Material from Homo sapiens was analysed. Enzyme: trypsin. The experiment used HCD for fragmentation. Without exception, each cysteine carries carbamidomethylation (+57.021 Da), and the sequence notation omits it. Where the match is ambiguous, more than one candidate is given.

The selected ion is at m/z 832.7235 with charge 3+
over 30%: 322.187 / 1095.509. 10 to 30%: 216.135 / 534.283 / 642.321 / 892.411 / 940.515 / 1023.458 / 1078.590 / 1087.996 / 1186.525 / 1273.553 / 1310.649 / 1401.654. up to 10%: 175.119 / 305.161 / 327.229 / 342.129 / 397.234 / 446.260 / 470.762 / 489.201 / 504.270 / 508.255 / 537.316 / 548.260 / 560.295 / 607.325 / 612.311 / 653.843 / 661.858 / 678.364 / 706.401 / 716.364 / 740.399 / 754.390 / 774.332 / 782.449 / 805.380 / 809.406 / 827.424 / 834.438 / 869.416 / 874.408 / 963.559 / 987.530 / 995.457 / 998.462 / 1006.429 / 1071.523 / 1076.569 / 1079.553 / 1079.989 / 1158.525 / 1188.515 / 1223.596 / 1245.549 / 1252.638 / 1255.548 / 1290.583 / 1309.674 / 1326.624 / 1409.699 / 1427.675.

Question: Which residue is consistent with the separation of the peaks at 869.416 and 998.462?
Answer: The two peaks differ by 129.046; this matches glutamate (E), residue mass 129.043.

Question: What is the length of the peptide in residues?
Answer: 20 residues long.

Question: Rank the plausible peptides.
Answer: RLQEDYSMYSKPEDFVADFR
Probability: 99%

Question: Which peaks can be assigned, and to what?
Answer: 1095.509 = y9+, 322.187 = y2+, 1023.458 = b8+, 1186.525 = b9+, 1273.553 = b10+, 216.135 = internal SK, 642.321 = b5+, 1401.654 = b11+, 892.411 = b7+, 1310.649 = y11+, 1087.996 = b18++, 754.390 = y6+, 1158.525 = a9+, 995.457 = a8+, 998.462 = y8+, 869.416 = y7+, 548.260 = y9++, 874.408 = b7-H2O+, 805.380 = b6+, 1255.548 = b10-H2O+, 489.201 = internal PEDF, 607.325 = y5+, 612.311 = y10++, 1006.429 = b8-NH3+, 305.161 = y2-NH3+, 342.129 = internal PED, 508.255 = y4+, 1223.596 = y10+, 175.119 = y1+

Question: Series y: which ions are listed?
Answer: y1, y2, y4, y5, y6, y7, y8, y9, y10 and y11.

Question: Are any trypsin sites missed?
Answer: Total missed: 1 (after R1).